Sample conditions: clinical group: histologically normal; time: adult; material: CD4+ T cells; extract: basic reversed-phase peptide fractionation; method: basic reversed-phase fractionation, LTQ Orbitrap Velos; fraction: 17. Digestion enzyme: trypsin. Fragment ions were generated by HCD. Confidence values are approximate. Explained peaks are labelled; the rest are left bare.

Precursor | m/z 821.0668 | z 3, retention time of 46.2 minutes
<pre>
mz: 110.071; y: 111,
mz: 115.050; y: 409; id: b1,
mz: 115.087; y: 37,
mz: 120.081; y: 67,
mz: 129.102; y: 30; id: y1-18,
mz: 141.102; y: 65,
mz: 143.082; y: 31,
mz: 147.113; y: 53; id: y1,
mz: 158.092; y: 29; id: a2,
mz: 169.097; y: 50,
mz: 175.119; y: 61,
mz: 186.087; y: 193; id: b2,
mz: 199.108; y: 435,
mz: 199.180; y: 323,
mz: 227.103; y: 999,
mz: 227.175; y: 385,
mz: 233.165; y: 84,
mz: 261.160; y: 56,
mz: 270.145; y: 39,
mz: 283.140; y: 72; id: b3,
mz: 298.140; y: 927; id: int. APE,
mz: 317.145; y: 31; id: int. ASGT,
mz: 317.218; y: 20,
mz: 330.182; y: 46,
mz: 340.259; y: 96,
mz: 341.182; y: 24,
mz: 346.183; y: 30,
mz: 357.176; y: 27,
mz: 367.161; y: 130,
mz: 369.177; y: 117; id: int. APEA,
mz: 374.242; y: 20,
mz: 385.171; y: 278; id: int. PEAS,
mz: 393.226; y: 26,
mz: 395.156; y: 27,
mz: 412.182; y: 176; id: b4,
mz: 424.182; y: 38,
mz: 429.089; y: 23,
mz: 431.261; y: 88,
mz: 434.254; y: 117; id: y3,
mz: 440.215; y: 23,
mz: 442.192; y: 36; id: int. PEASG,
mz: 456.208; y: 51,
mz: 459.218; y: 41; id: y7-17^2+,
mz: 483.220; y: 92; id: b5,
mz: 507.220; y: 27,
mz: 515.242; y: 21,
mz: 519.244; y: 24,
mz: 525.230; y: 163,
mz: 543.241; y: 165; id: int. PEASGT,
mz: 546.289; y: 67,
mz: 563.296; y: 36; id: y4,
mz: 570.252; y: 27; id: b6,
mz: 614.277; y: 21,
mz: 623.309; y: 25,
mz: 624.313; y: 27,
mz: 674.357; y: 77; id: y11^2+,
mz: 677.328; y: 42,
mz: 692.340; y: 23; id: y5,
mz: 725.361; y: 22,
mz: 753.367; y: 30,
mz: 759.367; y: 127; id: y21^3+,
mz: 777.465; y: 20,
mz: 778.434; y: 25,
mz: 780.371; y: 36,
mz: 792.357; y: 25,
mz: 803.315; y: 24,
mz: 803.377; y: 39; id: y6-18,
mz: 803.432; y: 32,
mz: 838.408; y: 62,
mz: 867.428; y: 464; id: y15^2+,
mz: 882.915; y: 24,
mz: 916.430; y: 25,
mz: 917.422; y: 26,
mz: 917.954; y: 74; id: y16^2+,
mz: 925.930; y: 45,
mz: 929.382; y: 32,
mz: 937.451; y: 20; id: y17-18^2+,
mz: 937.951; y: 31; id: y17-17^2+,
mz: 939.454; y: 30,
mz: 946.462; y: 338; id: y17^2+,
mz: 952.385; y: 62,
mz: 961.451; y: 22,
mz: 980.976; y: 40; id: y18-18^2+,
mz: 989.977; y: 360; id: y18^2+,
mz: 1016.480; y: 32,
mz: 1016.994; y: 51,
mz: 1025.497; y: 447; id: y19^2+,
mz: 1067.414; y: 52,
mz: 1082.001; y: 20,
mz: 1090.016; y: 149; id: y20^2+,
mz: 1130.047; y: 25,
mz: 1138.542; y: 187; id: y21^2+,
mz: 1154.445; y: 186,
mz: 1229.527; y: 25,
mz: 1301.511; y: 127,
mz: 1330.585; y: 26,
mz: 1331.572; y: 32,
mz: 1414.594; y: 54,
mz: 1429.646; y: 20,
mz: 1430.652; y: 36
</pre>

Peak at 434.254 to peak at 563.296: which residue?
Observed 129.042, residue mass 129.043, matched to glutamate (E).

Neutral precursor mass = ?
The expression (m/z − 1.00728) × 3 evaluates to 2460.179 Da.

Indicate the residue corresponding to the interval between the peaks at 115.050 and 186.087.
The gap amounts to 71.037; the matching residue is alanine (A) at residue mass 71.037.

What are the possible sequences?
(carb)-AAPEASGTPSSDAVSRLEEEMRK - 99%